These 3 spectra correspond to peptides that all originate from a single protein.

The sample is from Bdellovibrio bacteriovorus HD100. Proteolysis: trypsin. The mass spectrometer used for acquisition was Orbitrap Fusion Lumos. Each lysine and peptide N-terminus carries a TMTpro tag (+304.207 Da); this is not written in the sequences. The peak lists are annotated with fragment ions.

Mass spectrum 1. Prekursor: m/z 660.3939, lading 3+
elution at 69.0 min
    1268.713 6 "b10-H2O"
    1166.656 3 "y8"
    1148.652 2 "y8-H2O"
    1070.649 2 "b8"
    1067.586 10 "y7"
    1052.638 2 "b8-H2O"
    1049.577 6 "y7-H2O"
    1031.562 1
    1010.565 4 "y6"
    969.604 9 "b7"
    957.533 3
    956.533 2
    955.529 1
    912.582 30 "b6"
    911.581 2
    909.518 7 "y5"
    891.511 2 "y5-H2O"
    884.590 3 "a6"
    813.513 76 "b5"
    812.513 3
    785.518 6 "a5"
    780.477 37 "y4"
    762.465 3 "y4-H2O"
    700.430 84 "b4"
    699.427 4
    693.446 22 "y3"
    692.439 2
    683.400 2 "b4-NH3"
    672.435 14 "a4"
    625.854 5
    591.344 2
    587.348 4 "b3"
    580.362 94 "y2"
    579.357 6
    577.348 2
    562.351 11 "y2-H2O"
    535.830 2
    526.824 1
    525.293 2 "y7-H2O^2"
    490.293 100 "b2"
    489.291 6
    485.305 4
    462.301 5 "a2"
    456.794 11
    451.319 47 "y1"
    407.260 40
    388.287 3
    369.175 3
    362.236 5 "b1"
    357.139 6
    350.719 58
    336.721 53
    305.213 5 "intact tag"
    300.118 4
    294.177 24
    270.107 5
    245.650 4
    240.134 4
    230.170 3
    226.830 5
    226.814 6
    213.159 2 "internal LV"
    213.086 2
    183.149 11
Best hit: GQPILVGTESIEK
Conf.: near certain

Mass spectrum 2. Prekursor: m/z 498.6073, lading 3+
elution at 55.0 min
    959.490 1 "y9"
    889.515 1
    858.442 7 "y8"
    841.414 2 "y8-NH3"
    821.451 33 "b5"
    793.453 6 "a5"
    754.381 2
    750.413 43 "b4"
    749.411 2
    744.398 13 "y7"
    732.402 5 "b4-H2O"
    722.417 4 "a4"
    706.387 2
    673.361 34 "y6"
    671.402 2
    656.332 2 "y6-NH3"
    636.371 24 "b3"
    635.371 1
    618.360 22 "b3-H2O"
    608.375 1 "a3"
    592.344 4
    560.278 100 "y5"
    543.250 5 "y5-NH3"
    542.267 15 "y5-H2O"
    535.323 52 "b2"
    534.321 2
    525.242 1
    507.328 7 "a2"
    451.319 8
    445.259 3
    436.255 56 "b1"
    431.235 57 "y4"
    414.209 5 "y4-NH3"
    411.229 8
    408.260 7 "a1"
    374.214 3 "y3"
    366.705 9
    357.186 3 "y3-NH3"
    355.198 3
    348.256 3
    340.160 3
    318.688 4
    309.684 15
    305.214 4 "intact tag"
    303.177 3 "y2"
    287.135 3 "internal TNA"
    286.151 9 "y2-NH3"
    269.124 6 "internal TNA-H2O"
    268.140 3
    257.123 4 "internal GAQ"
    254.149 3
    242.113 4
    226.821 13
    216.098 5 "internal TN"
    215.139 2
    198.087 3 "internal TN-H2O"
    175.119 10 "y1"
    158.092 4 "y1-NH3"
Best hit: MVTNAIEGAQR
Conf.: near certain

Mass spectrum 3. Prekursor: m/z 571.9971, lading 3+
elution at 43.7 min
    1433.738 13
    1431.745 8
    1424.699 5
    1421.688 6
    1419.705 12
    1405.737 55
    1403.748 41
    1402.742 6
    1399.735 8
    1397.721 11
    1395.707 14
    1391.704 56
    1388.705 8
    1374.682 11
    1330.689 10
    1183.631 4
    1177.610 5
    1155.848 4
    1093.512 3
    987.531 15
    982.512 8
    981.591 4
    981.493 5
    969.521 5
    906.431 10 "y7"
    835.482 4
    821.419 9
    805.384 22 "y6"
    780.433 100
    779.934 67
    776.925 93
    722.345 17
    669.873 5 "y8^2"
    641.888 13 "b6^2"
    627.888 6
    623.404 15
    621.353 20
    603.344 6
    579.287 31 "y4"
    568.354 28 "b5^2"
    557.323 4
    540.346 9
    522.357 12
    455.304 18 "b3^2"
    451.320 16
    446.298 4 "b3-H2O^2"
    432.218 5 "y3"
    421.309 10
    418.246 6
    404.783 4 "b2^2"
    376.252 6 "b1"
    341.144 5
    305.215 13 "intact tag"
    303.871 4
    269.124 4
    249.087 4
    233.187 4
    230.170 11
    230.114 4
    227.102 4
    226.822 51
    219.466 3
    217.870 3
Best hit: AKTPEFQER
Conf.: near certain

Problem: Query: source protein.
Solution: Protein translocase subunit SecA (secA, Q6MR29).

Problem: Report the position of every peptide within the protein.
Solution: AKTPEFQER (45-53), GQPILVGTESIEK (431-443), MVTNAIEGAQR (609-619).

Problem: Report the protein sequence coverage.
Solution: 33 of 889 residues (4%).